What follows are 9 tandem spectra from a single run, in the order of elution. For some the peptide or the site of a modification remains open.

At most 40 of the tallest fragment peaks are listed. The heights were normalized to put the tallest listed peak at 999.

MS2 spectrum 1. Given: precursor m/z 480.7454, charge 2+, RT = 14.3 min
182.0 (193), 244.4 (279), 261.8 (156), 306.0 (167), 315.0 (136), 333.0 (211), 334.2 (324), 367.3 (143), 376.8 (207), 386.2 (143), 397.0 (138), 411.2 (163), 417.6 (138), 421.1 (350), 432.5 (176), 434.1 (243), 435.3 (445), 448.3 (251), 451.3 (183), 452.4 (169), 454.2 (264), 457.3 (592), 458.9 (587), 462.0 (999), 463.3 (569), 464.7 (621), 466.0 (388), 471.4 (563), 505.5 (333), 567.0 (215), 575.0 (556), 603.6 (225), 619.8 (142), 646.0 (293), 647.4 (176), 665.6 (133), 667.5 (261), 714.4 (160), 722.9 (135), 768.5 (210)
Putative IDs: unassigned
Observed mass: 959.476 Da

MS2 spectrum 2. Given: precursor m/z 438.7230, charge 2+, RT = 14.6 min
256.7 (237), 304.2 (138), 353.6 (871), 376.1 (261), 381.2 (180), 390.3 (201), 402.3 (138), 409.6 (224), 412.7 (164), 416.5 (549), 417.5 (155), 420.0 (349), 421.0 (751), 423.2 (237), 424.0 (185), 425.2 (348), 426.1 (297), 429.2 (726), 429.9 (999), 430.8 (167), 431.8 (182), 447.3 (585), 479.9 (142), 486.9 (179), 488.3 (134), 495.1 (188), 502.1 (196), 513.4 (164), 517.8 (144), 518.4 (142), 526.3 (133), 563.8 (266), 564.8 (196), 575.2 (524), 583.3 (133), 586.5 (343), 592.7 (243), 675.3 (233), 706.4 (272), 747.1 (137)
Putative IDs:
1. GLMGAGTNR	likely, 80%
2. another sequence or form	long shot, 20%
Observed mass: 875.431 Da
Ion assignments: 429.9 precursor-18^2, 353.6 y7^2, 447.3 y4, 575.2 y6, 706.4 y7, 390.3 y3, 518.4 y5

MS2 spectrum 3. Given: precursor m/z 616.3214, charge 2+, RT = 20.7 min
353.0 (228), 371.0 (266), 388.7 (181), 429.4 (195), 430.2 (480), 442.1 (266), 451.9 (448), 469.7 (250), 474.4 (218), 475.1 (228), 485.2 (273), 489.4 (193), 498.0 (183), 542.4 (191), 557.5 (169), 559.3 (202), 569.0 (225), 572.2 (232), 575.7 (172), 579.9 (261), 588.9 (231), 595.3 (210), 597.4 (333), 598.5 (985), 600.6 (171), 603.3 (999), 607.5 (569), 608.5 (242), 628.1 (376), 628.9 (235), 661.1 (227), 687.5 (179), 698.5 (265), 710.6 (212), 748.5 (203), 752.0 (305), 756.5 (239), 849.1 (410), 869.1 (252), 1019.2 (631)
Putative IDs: unidentified
Observed mass: 1230.628 Da

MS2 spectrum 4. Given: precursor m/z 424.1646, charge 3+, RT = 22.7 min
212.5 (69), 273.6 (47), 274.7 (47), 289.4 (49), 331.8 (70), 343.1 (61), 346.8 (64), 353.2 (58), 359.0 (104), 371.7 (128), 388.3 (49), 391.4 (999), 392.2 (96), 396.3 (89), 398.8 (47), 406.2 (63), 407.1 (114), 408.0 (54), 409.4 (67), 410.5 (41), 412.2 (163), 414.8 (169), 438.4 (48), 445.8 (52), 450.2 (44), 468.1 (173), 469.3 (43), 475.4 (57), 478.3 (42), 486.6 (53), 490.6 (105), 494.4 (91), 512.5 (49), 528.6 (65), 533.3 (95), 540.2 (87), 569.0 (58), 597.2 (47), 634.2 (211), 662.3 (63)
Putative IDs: no reliable match
Observed mass: 1269.472 Da

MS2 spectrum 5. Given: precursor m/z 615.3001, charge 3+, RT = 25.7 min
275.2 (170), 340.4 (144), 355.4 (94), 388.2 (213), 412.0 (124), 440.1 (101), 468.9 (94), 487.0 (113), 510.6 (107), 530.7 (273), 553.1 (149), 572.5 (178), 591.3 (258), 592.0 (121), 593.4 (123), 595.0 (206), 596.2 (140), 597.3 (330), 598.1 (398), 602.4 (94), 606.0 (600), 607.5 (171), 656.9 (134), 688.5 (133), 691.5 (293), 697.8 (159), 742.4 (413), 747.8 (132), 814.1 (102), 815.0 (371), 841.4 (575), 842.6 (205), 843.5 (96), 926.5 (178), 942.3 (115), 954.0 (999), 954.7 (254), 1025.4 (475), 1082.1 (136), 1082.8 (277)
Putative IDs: unidentified
Observed mass: 1842.878 Da

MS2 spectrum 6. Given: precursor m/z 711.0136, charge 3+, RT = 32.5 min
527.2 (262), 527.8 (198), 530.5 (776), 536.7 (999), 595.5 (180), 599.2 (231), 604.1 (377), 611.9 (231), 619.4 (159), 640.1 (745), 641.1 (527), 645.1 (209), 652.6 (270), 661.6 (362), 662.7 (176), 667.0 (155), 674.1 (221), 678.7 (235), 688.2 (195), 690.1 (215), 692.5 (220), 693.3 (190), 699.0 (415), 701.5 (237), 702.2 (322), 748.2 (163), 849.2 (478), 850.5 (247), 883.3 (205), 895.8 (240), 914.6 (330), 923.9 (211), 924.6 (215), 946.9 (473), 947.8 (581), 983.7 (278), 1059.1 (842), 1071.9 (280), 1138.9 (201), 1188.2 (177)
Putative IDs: no peptide assigned
Observed mass: 2130.019 Da

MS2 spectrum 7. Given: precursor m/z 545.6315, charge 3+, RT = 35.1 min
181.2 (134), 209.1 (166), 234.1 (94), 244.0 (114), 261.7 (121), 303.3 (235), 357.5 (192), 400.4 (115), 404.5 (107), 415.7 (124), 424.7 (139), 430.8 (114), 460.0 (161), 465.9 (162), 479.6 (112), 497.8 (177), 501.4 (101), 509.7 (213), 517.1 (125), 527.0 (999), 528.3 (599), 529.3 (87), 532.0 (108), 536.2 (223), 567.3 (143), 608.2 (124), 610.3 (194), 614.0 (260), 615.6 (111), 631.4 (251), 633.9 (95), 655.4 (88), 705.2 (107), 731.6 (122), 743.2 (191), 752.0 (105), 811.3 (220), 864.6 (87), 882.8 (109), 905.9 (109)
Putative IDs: no reliable match
Observed mass: 1633.873 Da

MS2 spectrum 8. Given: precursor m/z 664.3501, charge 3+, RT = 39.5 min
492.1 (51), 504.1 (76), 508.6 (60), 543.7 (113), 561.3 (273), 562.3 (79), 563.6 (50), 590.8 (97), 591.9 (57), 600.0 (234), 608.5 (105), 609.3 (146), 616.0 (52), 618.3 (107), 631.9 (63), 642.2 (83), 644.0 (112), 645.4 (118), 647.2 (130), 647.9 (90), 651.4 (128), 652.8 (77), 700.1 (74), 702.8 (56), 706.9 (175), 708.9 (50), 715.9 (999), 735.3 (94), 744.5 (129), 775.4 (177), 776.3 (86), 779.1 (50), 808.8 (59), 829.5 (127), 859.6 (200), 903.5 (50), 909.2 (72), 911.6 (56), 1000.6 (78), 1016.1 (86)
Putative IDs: unidentified
Observed mass: 1990.028 Da

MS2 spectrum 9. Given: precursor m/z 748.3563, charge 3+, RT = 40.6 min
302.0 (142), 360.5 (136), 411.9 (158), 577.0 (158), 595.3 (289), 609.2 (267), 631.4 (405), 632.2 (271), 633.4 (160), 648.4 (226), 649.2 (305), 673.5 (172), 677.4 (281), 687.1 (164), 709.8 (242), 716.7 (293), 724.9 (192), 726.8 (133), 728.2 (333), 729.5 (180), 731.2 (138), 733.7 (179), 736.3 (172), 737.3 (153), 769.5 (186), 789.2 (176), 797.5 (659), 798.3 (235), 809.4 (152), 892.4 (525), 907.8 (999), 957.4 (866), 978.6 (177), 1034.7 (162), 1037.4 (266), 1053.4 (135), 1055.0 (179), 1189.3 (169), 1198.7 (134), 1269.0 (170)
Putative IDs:
1. GSNAVGYQNYPDNGLEEFIR	very likely, 90%
Formula: C98H143N27O34; Theoretical neutral mass: 2242.0291 Da; Precursor mass error: +8.0 ppm; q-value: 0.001; Observed mass: 2242.047 Da; Order not shown by the fragments: G1-A4, G6-Y7, N9-Y10, P11-F18, I19-R20
Ion assignments: 907.8 y15^2, 957.4 y16^2, 797.5 y13^2, 631.4 b7-18, 649.2 b7, 595.3 y10^2, 724.9 y12-18^2, 733.7 y12^2, 978.6 b18^2

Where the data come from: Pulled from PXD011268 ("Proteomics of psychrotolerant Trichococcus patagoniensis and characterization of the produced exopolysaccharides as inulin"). organism=Trichococcus patagoniensis. The proteins had been digested by trypsin. Instrument and fragmentation method: LTQ Orbitrap, CID. Fragment tolerance: 0.5 m/z.